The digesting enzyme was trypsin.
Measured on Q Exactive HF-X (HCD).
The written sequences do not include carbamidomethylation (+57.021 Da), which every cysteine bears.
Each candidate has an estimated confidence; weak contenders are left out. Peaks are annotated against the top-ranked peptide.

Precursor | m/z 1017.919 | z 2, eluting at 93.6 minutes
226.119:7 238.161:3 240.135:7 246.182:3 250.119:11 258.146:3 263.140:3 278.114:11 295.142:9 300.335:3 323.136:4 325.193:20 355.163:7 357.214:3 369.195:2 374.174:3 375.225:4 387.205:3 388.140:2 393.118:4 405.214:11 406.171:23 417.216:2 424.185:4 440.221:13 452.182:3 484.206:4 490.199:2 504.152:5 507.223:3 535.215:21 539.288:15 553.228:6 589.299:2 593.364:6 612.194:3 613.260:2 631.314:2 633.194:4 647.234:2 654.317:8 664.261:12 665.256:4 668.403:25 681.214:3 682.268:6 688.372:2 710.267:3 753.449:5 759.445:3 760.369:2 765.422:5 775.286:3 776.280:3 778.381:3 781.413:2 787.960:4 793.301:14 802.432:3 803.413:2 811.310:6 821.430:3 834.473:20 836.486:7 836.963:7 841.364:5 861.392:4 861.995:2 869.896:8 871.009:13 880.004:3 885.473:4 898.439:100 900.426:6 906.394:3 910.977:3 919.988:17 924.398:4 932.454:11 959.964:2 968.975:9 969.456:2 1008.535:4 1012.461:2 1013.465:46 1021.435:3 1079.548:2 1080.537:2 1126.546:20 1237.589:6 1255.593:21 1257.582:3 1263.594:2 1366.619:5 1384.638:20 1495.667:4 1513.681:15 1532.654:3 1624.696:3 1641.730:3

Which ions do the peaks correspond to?
238.161: y2, 325.193: y3, 440.221: y4, 539.288: y5, 654.317: y6, 898.439: y8, 1013.465: y9, 1126.546: y10, 1255.593: y11, 1384.638: y12, 1513.681: y13, 1641.730: y14, 869.896: y15^2, 1237.589: y11-H2O, 1366.619: y12-H2O, 1495.667: y13-H2O, 1624.696: y14-NH3, 861.392: y15-NH3^2, 424.185: b4-H3PO4, 504.152: b4-H2O, 553.228: b5-H3PO4, 633.194: b5-H2O, 682.268: b6-H3PO4, 811.310: b7-H3PO4, 924.398: b8-H3PO4, 226.119: internal PQ, 355.163: internal PQE, 393.118: internal S[Phospho]PQ, 484.206: internal PQEE

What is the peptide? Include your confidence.
1. ES[Phospho]PQEEEIDPFDVDSGR[Label:13C(6)] (confidence 99%)

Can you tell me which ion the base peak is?
m/z 898.439 is y8: the last 8 residues (PFDVDSGR), charge 1+.